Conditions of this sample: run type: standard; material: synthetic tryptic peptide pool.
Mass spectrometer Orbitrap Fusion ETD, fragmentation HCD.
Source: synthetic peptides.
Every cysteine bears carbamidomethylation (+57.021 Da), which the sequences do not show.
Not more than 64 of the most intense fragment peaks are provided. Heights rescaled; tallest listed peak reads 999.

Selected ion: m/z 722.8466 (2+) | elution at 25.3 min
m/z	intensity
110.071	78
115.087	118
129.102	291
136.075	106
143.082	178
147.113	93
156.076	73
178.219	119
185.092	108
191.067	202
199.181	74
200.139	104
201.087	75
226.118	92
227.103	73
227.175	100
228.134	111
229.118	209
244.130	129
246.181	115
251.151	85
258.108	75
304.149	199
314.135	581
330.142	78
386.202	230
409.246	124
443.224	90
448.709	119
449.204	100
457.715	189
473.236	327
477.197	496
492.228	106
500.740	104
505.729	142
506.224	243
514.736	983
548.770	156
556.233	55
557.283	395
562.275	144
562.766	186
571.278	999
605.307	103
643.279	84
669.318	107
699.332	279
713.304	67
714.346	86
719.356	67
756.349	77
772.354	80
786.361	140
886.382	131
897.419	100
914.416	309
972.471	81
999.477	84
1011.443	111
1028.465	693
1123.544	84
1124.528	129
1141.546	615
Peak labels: 191.067: y2+, 304.149: y3+, 972.471: y9+, 143.082: b2+, 258.108: b3+, 386.202: b4+, 473.236: b5+, 699.332: b7+, 786.361: b8+, 914.416: b9+, 457.715: b9++, 1028.465: b10+, 514.736: b10++, 1141.546: b11+, 571.278: b11++, 448.709: b9-H2O++, 449.204: b9-NH3++, 1011.443: b10-NH3+, 505.729: b10-H2O++, 506.224: b10-NH3++, 1123.544: b11-H2O+, 1124.528: b11-NH3+, 562.275: b11-H2O++, 562.766: b11-NH3++, 115.087: a2+, 714.346: p-NH3++, 185.092: internal-SP, 199.181: internal-LI-CO, 200.139: internal-NL-CO, 227.103: internal-PE, 227.175: internal-LI, 228.134: internal-NL, 229.118: internal-ID, 244.130: internal-DK, 314.135: internal-SPE, 330.142: internal-SQN, 443.224: internal-SQNL, 556.233: internal-PESQN, 669.318: internal-PESQNL
Leading candidate: AADKSPESQNLIDG
Estimated confidence: high, 90%
PTMs: none | Elemental formula: C59H97N17O25 | Calculated mass: 1443.6842 Da | Mass error: -3.8 ppm | Neutral mass: 1443.679 Da